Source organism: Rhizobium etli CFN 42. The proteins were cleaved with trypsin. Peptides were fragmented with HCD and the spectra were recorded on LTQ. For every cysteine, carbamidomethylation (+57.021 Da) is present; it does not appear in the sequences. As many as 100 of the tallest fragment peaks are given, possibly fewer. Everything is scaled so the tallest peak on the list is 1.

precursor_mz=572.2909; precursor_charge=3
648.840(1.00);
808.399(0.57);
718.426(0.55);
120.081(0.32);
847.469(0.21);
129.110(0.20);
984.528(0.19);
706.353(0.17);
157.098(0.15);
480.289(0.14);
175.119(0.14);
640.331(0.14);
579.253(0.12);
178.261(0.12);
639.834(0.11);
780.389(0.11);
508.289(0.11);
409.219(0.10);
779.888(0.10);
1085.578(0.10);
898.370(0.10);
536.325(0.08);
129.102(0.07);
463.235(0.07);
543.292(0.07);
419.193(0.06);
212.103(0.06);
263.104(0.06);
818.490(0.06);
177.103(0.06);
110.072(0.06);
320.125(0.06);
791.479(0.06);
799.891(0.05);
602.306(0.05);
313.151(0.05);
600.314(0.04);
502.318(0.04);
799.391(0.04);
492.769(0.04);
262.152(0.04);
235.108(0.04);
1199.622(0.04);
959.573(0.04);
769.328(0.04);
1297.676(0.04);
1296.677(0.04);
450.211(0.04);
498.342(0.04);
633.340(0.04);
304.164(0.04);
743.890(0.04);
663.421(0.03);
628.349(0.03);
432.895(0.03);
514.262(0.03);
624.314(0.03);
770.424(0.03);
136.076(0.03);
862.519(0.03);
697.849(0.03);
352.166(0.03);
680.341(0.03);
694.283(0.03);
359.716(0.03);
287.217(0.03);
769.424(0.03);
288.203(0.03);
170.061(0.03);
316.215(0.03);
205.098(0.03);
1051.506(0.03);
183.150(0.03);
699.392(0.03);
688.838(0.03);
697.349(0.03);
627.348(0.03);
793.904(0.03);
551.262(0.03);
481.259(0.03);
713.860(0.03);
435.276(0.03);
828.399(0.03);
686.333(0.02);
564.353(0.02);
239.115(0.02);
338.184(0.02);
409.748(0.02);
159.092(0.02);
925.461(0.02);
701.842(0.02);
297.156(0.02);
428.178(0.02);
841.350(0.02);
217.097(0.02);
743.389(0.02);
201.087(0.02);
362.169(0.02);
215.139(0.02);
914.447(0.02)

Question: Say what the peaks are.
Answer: 110.072 [imm(H)] | 120.081 [imm(F)] | 129.102 [a(2)] | 157.098 [b(2)] | 175.119 [y(1)] | 177.103 [internal GF-CO] | 205.098 [internal GF] | 212.103 [internal PN] | 217.097 [internal SF-H2O] | 235.108 [internal SF] | 239.115 [internal TH] | 263.104 [internal FD] | 304.164 [b(3)] | 313.151 [internal PNT] | 320.125 [internal GFD] | 359.716 [y(6)^2] | 409.219 [y(3)] | 419.193 [b(4)] | 428.178 [internal DPNT] | 450.211 [internal PNTH] | 492.769 [y(8)^2] | 508.289 [y(4)] | 543.292 [y(9)^2] | 579.253 [internal PNTHE] | 600.314 [y(10)^2] | 639.834 [y(11)-H2O^2] | 640.331 [y(11)-NH3^2] | 648.840 [y(11)^2] | 697.349 [b(13)^2] | 697.849 [b(13)^2 M+1] | 706.353 [y(12)^2] | 718.426 [y(6)] | 779.888 [y(13)^2] | 780.389 [y(13)^2 M+1] | 799.391 [y(14)-H2O^2] | 799.891 [y(14)-NH3^2] | 808.399 [y(14)^2] | 847.469 [y(7)] | 984.528 [y(8)] | 1085.578 [y(9)] | 1199.622 [y(10)] | 1296.677 [y(11)] | 1297.676 [y(11) M+1]

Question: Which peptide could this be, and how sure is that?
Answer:
  VGFDPNTHEPIVSFR (confident)

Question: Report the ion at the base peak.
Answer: The peak at m/z 648.840 belongs to y(11)^2, i.e. the last 11 residues (PNTHEPIVSFR), charge 2+.

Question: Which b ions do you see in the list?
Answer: b2, b3, b4 and b13.

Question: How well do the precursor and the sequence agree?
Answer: Theoretical m/z = 572.2898, thus error = +2.0 ppm.